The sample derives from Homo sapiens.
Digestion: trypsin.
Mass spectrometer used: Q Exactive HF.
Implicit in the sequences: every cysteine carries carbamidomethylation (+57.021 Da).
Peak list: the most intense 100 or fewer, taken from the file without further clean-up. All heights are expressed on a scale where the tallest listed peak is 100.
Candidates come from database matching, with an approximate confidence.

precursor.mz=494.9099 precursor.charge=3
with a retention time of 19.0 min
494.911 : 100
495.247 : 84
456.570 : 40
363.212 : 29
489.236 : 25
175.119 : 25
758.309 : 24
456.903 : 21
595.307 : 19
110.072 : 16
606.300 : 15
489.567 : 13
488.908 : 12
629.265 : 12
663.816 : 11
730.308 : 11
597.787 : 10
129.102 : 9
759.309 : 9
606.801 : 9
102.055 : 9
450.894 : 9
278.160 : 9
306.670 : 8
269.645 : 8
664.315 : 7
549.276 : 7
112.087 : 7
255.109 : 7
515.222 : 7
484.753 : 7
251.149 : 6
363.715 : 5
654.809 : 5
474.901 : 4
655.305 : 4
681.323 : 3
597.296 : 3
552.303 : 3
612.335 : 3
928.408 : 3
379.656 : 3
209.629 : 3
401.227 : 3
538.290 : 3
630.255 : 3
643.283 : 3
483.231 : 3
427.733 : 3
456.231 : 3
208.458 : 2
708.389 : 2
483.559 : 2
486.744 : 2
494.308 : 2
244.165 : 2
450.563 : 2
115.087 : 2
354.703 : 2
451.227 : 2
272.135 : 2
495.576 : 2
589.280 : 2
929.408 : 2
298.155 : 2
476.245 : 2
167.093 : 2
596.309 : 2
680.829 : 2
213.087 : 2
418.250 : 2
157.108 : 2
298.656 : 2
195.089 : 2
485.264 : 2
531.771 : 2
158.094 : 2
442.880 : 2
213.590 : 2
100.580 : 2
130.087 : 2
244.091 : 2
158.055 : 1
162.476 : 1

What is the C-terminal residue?
R (arginine).

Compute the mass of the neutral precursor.
1481.708 Da = 3 × (m/z − 1.00728).

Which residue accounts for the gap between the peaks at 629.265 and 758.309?
Delta = 129.044; match: glutamate (E) (residue mass 129.043).

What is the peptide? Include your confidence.
DRNENEIGHSRR
Confidence: near certain, 99%

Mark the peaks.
[(175.12, "y1"), (418.25, "y3"), (209.63, "y3++"), (278.16, "y4++"), (612.34, "y5"), (306.67, "y5++"), (363.21, "y6++"), (427.73, "y7++"), (484.75, "y8++"), (549.28, "y9++"), (606.30, "y10++"), (456.57, "y11+++"), (272.14, "b2"), (515.22, "b4"), (629.27, "b5"), (758.31, "b6"), (379.66, "b6++"), (928.41, "b8"), (654.81, "b11++"), (157.11, "y1-H2O"), (158.09, "y1-NH3"), (401.23, "y3-NH3"), (538.29, "y4-NH3"), (269.65, "y4-NH3++"), (595.31, "y5-NH3"), (298.16, "y5-NH3++"), (708.39, "y6-NH3"), (354.70, "y6-NH3++"), (476.25, "y8-NH3++"), (597.30, "y10-H2O++"), (597.79, "y10-NH3++"), (255.11, "b2-NH3"), (730.31, "a6"), (488.91, "p-H2O+++"), (489.24, "p-NH3+++"), (494.91, "p+++"), (167.09, "internal GH-CO"), (195.09, "internal GH"), (244.09, "internal NE"), (102.06, "imm. E"), (110.07, "imm. H"), (112.09, "imm. R-NH3"), (363.72, "y6++ isotope"), (456.90, "y11+++ isotope"), (489.57, "p-NH3+++ isotope"), (495.25, "p+++ isotope"), (596.31, "y5-NH3 isotope"), (606.80, "y10++ isotope"), (655.31, "b11++ isotope"), (759.31, "b6 isotope"), (929.41, "b8 isotope")]